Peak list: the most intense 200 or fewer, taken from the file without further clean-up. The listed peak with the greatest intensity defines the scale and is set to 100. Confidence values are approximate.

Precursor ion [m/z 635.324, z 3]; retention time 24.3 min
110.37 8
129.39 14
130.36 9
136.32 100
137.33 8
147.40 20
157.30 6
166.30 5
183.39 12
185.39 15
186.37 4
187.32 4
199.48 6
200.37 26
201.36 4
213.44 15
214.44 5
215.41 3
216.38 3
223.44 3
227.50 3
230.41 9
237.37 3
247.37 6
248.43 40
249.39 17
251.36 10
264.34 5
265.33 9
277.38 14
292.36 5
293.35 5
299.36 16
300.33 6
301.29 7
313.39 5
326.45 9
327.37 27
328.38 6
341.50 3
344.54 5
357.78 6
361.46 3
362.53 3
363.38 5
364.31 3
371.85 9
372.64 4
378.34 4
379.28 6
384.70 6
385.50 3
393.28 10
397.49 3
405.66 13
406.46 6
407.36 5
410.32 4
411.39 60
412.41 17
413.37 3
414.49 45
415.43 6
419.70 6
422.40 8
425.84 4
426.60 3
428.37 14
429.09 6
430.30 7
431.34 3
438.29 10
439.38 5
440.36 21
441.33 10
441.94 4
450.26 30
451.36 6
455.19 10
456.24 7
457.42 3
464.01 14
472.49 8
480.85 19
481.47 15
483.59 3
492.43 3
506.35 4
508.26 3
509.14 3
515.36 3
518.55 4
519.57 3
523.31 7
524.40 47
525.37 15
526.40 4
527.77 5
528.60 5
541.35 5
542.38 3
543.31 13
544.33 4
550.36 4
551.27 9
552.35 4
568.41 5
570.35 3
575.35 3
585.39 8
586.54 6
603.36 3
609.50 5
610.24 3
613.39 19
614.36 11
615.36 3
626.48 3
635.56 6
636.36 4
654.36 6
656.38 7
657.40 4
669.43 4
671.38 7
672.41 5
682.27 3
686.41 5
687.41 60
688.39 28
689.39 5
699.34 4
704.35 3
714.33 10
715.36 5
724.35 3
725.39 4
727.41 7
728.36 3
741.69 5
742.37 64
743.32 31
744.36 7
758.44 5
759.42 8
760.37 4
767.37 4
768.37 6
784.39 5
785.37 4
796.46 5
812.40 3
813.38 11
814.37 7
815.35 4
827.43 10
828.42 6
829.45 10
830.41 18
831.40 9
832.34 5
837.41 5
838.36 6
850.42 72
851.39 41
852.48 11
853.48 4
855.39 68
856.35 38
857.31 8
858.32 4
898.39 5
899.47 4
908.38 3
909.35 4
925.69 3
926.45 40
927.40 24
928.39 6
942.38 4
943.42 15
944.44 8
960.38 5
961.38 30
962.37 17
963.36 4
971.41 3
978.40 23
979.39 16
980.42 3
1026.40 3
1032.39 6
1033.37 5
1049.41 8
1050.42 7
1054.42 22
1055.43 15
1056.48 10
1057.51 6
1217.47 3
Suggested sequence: AQLHYELAQYYLYTK
How sure: 99%
Molecular formula: C91H130N20O25 | Bonds covered: 10 of 14 | Protein: Integrator complex subunit 8 (IntS8, A1ZAK1) | Species: Drosophila melanogaster | Observed mass: 1902.950 Da | Stretches of unproven order: A1-H4, T14-K15
Peak labels: 136.32 [immonium Y] | 248.43 [y2] | 371.85 [b6^2+] | 393.28 [y3-18] | 411.39 [y3] | 412.41 [y3 M+1] | 428.37 [b7^2+] | 450.26 [b4] | 451.36 [b4 M+1] | 464.01 [b8^2+] | 524.40 [y4] | 613.39 [b5] | 687.41 [y5] | 688.39 [y5 M+1] | 742.37 [b6] | 743.32 [b6 M+1] | 850.42 [y6] | 851.39 [y6 M+1] | 855.39 [b7] | 856.35 [b7 M+1] | 926.45 [b8] | 927.40 [b8 M+1] | 978.40 [y7] | 979.39 [y7 M+1] | 1049.41 [y8] | 1050.42 [y8 M+1] | 1054.42 [b9] | 1055.43 [b9 M+1]

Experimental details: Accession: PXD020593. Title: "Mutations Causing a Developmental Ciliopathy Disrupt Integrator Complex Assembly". The study covers Drosophila melanogaster and Homo sapiens. Conditions of this sample: strain: S2. The protease used was trypsin. Acquisition instrument: Orbitrap Fusion. Fragment m/z values are accurate only to about 0.5.